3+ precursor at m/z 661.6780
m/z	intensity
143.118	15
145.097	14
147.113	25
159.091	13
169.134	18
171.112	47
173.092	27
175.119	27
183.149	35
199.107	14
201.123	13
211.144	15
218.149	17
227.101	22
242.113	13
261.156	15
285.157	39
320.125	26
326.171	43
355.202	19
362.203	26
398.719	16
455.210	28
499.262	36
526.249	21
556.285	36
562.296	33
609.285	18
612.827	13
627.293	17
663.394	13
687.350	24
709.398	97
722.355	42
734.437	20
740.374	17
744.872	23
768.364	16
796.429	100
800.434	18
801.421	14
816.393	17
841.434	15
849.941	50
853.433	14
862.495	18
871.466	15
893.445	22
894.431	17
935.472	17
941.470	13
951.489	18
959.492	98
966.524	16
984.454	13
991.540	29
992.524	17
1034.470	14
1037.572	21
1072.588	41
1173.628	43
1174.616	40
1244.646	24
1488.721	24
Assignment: IGNPLDEATLYSPLHSQK [99%]
PTMs: none
Chemical formula: C88H139N23O29
Explained intensity: 60%
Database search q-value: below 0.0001
Measured neutral mass: 1982.012 Da
Residues whose order the peaks leave open: P13-L14, S16-Q17
Fragment assignments:
* 147.113 = y1
* 362.203 = y3
* 499.262 = y4
* 709.398 = y6
* 355.202 = y6 2+
* 796.429 = y7
* 398.719 = y7 2+
* 959.492 = y8
* 1072.588 = y9
* 1173.628 = y10
* 1244.646 = y11
* 687.350 = y12 2+
* 1488.721 = y13
* 744.872 = y13 2+
* 801.421 = y14 2+
* 849.941 = y15 2+
* 935.472 = y17 2+
* 171.112 = b2
* 285.157 = b3
* 173.092 = y3-NH3 2+
* 941.470 = y8-H2O
* 841.434 = y15-NH3 2+
* 893.445 = b9-H2O
* 894.431 = b9-NH3
* 143.118 = a2
* 183.149 = int(PL-CO)
* 211.144 = int(PL)
* 326.171 = int(PLD)
* 455.210 = int(PLDE)
* 526.249 = int(PLDEA)

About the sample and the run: The sample originates from Nasonia vitripennis. Digestion protease: trypsin. Tandem mass spectra were obtained on Q Exactive HF.